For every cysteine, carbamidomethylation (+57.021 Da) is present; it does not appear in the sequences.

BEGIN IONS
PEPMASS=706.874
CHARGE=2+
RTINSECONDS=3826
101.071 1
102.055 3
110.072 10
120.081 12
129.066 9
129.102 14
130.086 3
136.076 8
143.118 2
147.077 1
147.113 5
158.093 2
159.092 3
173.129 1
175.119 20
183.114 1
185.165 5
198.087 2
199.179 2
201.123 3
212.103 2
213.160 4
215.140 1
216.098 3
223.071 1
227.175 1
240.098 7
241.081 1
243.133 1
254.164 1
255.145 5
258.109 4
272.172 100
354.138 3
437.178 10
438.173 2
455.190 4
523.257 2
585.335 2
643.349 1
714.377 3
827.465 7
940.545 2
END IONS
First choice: EQNTLLEVVDPR
Reliability: 99%
Could also be: none
PTMs: none
Observed mass: 1411.733 Da
Interpreted peaks: 101.071 is Q immonium; 102.055 is a1; 158.093 is y1-NH3; 175.119 is y1; 198.087 is internal NT-H2O; 199.179 is internal LL-CO; 215.140 is internal TL; 216.098 is internal NT; 227.175 is internal LL; 240.098 is b2-H2O; 241.081 is b2-NH3; 243.133 is internal LE; 255.145 is y2-NH3; 258.109 is b2; 272.172 is y2; 354.138 is b3-H2O; 455.190 is b4-H2O; 585.335 is y5; 714.377 is y6; 827.465 is y7; 940.545 is y8

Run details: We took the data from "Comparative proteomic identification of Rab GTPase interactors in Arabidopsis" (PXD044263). The sample material stems from Arabidopsis thaliana. Liquid-grown seedling roots treated with NAA; DTSSP crosslinking, microsome solubilisation in CHAPS, anti-GFP magnetic bead co-IP; short SDS-PAGE, in-gel trypsin digestion; C18 nanoLC 60 min gradient, Q Exactive HF, top-12 HCD. Proteolysis: trypsin.